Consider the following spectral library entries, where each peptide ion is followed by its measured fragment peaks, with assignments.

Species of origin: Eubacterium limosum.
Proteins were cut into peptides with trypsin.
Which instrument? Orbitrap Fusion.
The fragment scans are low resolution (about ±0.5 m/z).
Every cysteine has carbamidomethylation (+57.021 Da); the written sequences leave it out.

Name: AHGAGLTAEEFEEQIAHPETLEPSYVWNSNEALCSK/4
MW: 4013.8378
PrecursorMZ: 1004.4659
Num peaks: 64
394.33 110 y3 or b5
507.36 58
578.39 96 y5
605.03 96 y10++
788.35 68
821.47 62 y7
828.28 210 b16++ or y14++
829.43 49
888.38 39
896.79 50
897.65 334
898.59 134
900.51 36
903.55 38
908.51 97 y8
909.52 71
927.47 40
936.65 321
937.63 62
963.48 46
977.69 109
991.74 36
996.23 43
1022.46 143 y9
1023.44 133
1028.69 39
1037.07 39
1066.47 135 b11-H2O
1103.90 56
1116.86 134 b21++
1146.71 157 b31+++
1147.44 216
1164.86 87
1170.86 319
1171.69 90
1181.35 674 b22++ or y20++
1182.32 309
1183.42 76
1190.63 45 y10-H2O
1191.56 80 y10-NH3
1193.00 53
1201.77 68
1203.22 67
1207.82 153
1208.53 999 y10
1209.66 174 y10 iso1
1210.57 67
1252.42 36
1256.02 42
1261.70 444 b34+++
1262.48 92
1264.34 79
1273.50 128 y22++ or b24++
1284.60 43
1290.48 154 b35+++ or y11-NH3
1292.04 47
1354.86 126 b25++
1355.81 144
1364.77 42
1404.44 355 b26++
1405.13 259
1405.79 39
1407.17 33
1497.55 58 b27++
Probability correct: 0.99

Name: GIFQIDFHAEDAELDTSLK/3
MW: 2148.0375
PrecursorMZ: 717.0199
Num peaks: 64
276.23 43
446.42 29 b4
448.33 29 y4
537.61 30
542.33 28 b5-NH3
552.39 36
559.44 51 b5
563.28 150 y5
566.09 47
580.01 94 b10++
628.38 27
631.72 60
637.59 110 b11++
646.98 29
650.60 37
654.68 147 y17-H2O+++ or y17-NH3+++
660.64 999 y17+++
661.62 29
663.72 28
664.71 28
665.41 33
672.85 97 b12++
673.47 45
674.59 31
676.52 210 y6
681.99 132
688.98 35
699.14 50
701.93 102
702.88 28
705.34 65
708.93 37
737.54 312 b13++
738.61 179
786.17 29
786.90 47
794.04 219 b14++
796.10 322 y14++
797.13 30
805.49 111 y7
806.52 34 y7 iso1
821.39 30 b7
843.73 59
851.69 94 b15++
852.73 353 y15++
853.43 49
876.68 43 y8
902.14 39 b16++
907.76 57
908.41 45
916.66 242 y16++
936.63 36
945.82 34
961.96 41
981.34 67
990.28 457 y17++
991.27 176
992.65 81
993.57 38
1002.32 54
1073.63 31
1159.62 39
1191.57 27 y11
1344.66 28 b12
Probability correct: 0.99

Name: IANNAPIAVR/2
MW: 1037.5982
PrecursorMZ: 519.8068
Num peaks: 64
175.07 49 y1
185.11 57 b2
229.05 44
274.22 49 y2
281.02 999
282.02 441
283.03 29
286.43 44
299.12 125 b3
300.02 92
345.19 79 y3
396.12 57 b4-NH3
410.53 45
413.14 91 b4
414.95 49
416.15 33
427.90 295 y8++
439.10 58
450.10 135
451.19 34
456.24 32 a5
463.25 76 y9++
466.50 136
467.30 377
468.29 48
469.79 38
478.43 73
483.27 44
484.24 561 b5
485.29 434
488.27 41
489.02 30
489.79 44
493.15 415
494.01 190
498.18 79
499.32 71
501.07 54
501.95 105
503.03 813
504.08 802
505.02 59
507.60 51
509.39 35
510.55 113 precursor-H2O++
511.35 391
512.29 34
513.44 189
514.24 56
555.35 991 y5
556.31 260 y5 iso1
564.92 30
571.32 77
572.26 33
626.35 214 y6
627.31 54 y6 iso1
740.42 119 y7
741.34 48 y7 iso1
748.24 29
837.41 34 y8-NH3
847.41 65 b9-NH3
854.47 209 y8
855.41 106 y8 iso1
864.47 49 b9
Probability correct: 0.99

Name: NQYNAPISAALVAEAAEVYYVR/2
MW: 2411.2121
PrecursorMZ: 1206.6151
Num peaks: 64
406.34 108 b3
443.59 104
486.56 111
591.32 277 b5
601.57 80
785.49 95
828.63 100 y6
970.84 142 y8
971.54 146
1013.36 82
1028.73 298
1030.71 106 b10
1085.64 130 y20++
1099.64 230 y9
1100.64 92 y9 iso1
1102.01 109
1107.97 133
1121.62 85
1129.63 97
1133.74 87
1145.31 79
1147.67 78
1163.94 166
1169.05 289
1170.75 822 y10
1171.82 280 y10 iso1
1172.49 100
1178.63 108
1182.56 370
1189.70 219
1194.35 470
1196.21 999
1196.85 407
1198.06 88
1225.76 98 b12-NH3
1227.24 82
1250.81 369
1269.68 381 y11
1270.94 153
1272.81 790
1274.64 82
1287.22 81
1363.86 162
1365.06 162
1370.91 81
1383.86 324
1386.62 485
1443.58 162
1454.01 338 y13
1454.96 117 y13 iso1
1529.58 188
1612.16 304 y15
1612.94 367
1677.41 149
1714.99 101
1812.93 332 b18
1822.17 583 y17
1823.03 609 y17 iso1
1823.65 147
1824.47 107
1900.03 102
1960.90 107
1978.25 87
1994.32 270
Probability correct: 0.99

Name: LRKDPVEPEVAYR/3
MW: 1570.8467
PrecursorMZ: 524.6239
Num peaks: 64
169.10 39
197.09 36
199.09 40
227.20 59
326.29 40
338.21 90 y2
341.31 136
355.15 163 b6++
355.94 39
361.39 97
367.86 999 y6++
370.40 64
396.73 212
405.70 129
406.45 74
409.22 180 y3
410.78 265 b7-H2O++
415.30 38
419.83 545 b7++
421.05 45
432.88 48
455.91 53
468.23 71 b8++
472.41 515
489.29 398
490.11 237
491.91 63
498.02 67
498.91 185
500.80 65
503.82 61
505.92 48
506.87 43
507.68 57
508.32 255 y4
509.33 122
510.14 66
511.29 63
512.48 78
513.15 201 b4
513.93 87
515.52 76
516.31 64
518.45 327
519.09 177
568.38 45
624.35 108
637.27 63 y5
638.36 39
640.07 103
640.90 37
642.33 55
664.39 49
669.08 167
709.48 115 b6
721.29 44
734.37 856 y6
735.38 273 y6 iso1
736.31 75
838.40 425 b7
839.47 193 b7 iso1
840.43 46
863.36 162 y7
864.36 39 y7 iso1
Probability correct: 0.99